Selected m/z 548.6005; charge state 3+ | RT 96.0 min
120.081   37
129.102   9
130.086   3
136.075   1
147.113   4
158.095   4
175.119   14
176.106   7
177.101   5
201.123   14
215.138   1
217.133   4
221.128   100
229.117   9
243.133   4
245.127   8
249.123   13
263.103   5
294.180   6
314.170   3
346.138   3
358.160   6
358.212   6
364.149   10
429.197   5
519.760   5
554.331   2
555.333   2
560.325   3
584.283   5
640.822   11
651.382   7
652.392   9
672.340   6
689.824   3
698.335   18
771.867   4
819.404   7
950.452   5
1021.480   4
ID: TFDLEAMFEQTRR
Confidence: 0.99
Lower-ranked matches: none found
Chemical formula: C71H110N20O23S
Calculated monoisotopic mass: 1642.7773 Da
Share of listed intensity explained: 79%
Bonds covered: 7 of 12
Protein: WD repeat-containing protein 70 (WDR70, Q9NW82)
Taxon: Homo sapiens
Neutral mass: 1642.780 Da
Residues the ladder does not order: A6-E9, Q10-R12
Peak assignments: y_1 at 175.119; y_4 at 560.325; y_8++ at 519.760; y_9++ at 584.283; y_10++ at 640.822; y_11++ at 698.335; y_12++ at 771.867; b_2 at 249.123; b_3 at 364.149; y_5-NH3 at 672.340; y_6-NH3 at 819.404; y_7-NH3 at 950.452; y_8-NH3 at 1021.480; y_11-NH3++ at 689.824; b_3-H2O at 346.138; a_2 at 221.128; int DL-CO at 201.123; int LE-CO at 215.138; int DL at 229.117; int LE at 243.133; int FD at 263.103; int LEA at 314.170; int DLE at 358.160; int DLEA at 429.197; immonium F at 120.081

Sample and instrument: Organism: Homo sapiens. Sample details: material: cultured cells; fraction: HILIC fraction 12. Digestion enzyme: trypsin. Fragmentation mode: HCD.